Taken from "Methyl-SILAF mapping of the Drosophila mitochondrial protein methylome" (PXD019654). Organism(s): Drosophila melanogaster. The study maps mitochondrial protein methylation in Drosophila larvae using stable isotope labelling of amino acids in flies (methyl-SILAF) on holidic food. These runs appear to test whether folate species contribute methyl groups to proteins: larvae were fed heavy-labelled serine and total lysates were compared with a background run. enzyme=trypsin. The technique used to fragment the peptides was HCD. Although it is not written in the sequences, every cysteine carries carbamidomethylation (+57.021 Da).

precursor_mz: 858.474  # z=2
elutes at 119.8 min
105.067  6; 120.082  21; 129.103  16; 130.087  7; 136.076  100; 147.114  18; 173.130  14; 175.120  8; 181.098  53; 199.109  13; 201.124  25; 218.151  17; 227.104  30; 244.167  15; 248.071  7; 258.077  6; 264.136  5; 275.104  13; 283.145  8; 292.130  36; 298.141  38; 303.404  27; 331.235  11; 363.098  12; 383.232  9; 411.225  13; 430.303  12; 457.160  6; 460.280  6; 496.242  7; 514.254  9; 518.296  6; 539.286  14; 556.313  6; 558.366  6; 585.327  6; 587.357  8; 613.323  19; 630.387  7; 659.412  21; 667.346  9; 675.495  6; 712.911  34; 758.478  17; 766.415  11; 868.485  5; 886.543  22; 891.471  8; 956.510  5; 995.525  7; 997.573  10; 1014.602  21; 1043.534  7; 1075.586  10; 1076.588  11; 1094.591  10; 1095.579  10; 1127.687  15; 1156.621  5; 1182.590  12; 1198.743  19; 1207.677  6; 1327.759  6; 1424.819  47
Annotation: 147.11 = y1, 218.15 = y2, 331.24 = y3, 430.30 = y4, 558.37 = y5, 659.41 = y6, 758.48 = y7, 886.54 = y8, 1014.60 = y9, 1127.69 = y10, 1327.76 = y12, 1424.82 = y13, 712.91 = y13 2+, 292.13 = b2, 129.10 = y1-H2O, 130.09 = y1-NH3, 201.12 = y2-NH3, 997.57 = y9-NH3, 275.10 = b2-NH3, 264.14 = a2, 199.11 = internal PE-CO, 227.10 = internal PE, 298.14 = internal PEA, 411.23 = internal PEAL, 539.29 = internal PEALQ, 667.35 = internal PEALQQ, 136.08 = imm Y
Top candidate: YQPEALQQVTQVLAK [high]
Bond coverage: 12 of 14
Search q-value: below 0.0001